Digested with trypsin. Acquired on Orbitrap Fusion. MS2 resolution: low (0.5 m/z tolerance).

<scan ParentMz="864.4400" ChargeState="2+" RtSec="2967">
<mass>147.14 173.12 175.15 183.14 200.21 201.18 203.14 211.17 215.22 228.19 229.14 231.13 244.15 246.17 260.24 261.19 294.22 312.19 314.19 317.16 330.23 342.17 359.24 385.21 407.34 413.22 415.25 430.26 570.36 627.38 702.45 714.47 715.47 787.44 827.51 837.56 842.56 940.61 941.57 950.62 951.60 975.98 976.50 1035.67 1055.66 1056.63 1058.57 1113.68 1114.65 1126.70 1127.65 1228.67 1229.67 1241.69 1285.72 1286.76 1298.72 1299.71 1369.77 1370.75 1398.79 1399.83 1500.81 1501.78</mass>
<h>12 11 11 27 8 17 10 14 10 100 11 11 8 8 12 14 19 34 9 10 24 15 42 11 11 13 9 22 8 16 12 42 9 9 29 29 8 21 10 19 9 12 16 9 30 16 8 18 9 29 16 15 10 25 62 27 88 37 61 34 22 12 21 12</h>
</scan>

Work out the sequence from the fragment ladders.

The precursor m/z of 864.4400 at charge 2+ translates to a neutral mass of 1726.865 Da.

y ions in order from the C-terminus, measured from water plus a proton (19.018):
y1 147.14: +128.12 = K/Q
y2 294.22: +147.08 = F
y3 407.34: +113.12 = L/I
y4 570.36: +163.02 = Y
y5 627.38: +57.02 = G
y6 714.47: +87.09 = S
y7 827.51: +113.04 = L/I
y8 940.61: +113.10 = L/I
y9 1055.66: +115.05 = D
y10 1126.70: +71.04 = A
y11 1241.69: +114.99 = D
y12 1298.72: +57.03 = G
y13 1369.77: +71.05 = A
y14 1500.81: +131.04 = M
Last y ion to whole peptide (MH+): 227.06 = tentatively A + R, or K/Q + V, or L/I + N, order unknown

b fragments, read from the N-terminus, starting with one proton (1.007):
b2 228.19: +227.18 = tentatively A + R, or K/Q + V, or L/I + N, order unknown
b3 359.24: +131.05 = M
b4 430.26: +71.02 = A

Putting the steps together: (227.18 Da)MAGDADLLSGYLF(K/Q). This is not a full sequence. Any L could be I.

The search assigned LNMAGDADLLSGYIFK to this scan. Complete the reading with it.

227.18 Da is LN, whose residues add up to 227.127.
The whole peptide comes to 1726.860 Da, against 1726.865 measured.

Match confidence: firm
Fragment annotation: y1 at 147.14, a2 at 200.21, b2-NH3 at 211.17, b2 at 228.19, y2 at 294.22, b3-NH3 at 342.17, b3 at 359.24, y3 at 407.34, b4-NH3 at 413.22, b4 at 430.26, y4 at 570.36, y5 at 627.38, y6 at 714.47, y6 isotope at 715.47, y7 at 827.51, y8 at 940.61, y8 isotope at 941.57, y9 at 1055.66, y9 isotope at 1056.63, y10 at 1126.70, y10 isotope at 1127.65, y11 at 1241.69, y12 at 1298.72, y12 isotope at 1299.71, y13 at 1369.77, y13 isotope at 1370.75, y14 at 1500.81, y14 isotope at 1501.78